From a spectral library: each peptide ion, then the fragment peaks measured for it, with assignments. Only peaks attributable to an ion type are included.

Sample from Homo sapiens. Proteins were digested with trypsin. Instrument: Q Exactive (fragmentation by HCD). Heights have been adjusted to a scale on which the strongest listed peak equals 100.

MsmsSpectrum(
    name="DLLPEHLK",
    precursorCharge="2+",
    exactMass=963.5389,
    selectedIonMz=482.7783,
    peaks=[(102.056,4,"imm E"),(110.072,31,"imm H"),(129.102,15,"y1-H2O+"),(130.086,9,"y1-NH3+"),(147.113,13,"y1+"),(199.181,12,"internal LL-CO"),(201.123,100,"a2+"),(223.156,5,"internal HL-CO"),(227.175,7,"internal LL"),(229.118,37,"b2+"),(249.099,4,"internal EH-H2O"),(251.150,13,"internal HL"),(260.197,5,"y2+"),(267.110,5,"internal EH"),(312.180,6,"y5++"),(364.162,18,"internal PEH"),(397.256,15,"y3+"),(477.246,11,"internal LPEH"),(526.301,3,"y4+"),(623.352,41,"y5+"),(736.437,10,"y6+")]
)
How sure: secure

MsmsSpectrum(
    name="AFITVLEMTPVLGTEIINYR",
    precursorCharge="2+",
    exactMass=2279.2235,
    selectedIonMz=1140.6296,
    peaks=[(120.081,16,"imm F"),(136.076,8,"imm Y"),(175.119,10,"y1+"),(191.118,10,"a2+"),(197.129,7,"internal PV"),(201.124,7,"internal TV"),(215.140,8,"internal IT"),(219.113,27,"b2+"),(296.197,7,"internal ITV-H2O"),(314.207,6,"internal ITV"),(332.197,11,"b3+"),(338.181,8,"y2+"),(415.234,33,"b4-H2O+"),(433.244,13,"b4+"),(452.227,9,"y3+"),(514.302,27,"b5-H2O+"),(532.316,9,"b5+"),(565.314,9,"y4+"),(627.383,6,"b6-H2O+"),(678.393,7,"y5+"),(756.425,5,"b7-H2O+"),(965.508,18,"y8+"),(1078.602,8,"y9+"),(1274.713,100,"y11+"),(1375.761,31,"y12+"),(1506.803,24,"y13+"),(1635.852,26,"y14+"),(1748.925,21,"y15+")]
)
How sure: probable

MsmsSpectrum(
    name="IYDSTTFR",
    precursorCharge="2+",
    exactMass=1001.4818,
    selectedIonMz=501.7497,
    peaks=[(120.081,16,"imm F"),(136.076,100,"imm Y"),(158.092,6,"y1-NH3+"),(175.119,23,"y1+"),(249.160,38,"a2+"),(277.154,5,"b2+"),(524.281,4,"y4+"),(611.316,22,"y5+"),(708.332,4,"y6-H2O+"),(726.342,42,"y6+")]
)
How sure: secure